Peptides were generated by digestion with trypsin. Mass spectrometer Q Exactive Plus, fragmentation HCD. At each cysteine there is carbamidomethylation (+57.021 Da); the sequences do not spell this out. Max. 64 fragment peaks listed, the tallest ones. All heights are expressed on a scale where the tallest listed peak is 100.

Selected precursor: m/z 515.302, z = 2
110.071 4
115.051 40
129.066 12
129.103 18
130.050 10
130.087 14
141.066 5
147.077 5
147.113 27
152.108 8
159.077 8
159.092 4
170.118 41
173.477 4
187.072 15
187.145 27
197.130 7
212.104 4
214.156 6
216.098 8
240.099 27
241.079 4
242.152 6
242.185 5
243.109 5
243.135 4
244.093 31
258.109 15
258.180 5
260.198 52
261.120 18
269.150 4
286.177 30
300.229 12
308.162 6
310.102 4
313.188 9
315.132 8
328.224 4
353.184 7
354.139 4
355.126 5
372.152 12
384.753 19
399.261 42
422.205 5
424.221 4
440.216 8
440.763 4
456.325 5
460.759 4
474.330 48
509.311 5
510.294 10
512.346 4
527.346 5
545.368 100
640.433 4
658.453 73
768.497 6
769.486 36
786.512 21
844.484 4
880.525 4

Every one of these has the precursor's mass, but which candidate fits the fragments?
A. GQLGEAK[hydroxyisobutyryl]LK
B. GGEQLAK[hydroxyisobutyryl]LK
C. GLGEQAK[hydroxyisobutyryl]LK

Option B: GGEQLAK[hydroxyisobutyryl]LK. Totals of matched b and y ions: 4 for A, 9 for B and 4 for C.

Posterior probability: 90%
Fragment matches: 147.11 y1, 260.20 y2, 474.33 y3, 545.37 y4, 658.45 y5, 786.51 y6, 115.05 b2, 244.09 b3, 372.15 b4, 129.10 y1-18, 130.09 y1-17, 242.19 y2-18, 769.49 y6-17, 354.14 b4-18, 355.13 b4-17, 216.10 a3, 159.08 int GE-28, 187.07 int GE, 214.16 int QL-28, 240.10 int EQ-18, 242.15 int QL, 258.11 int EQ, 258.18 int AK[hydroxyisobutyryl]-28, 286.18 int AK[hydroxyisobutyryl], 300.23 int K[hydroxyisobutyryl]L-28, 313.19 int QLA, 315.13 int GEQ, 328.22 int K[hydroxyisobutyryl]L, 399.26 int LAK[hydroxyisobutyryl], 512.35 int LAK[hydroxyisobutyryl]L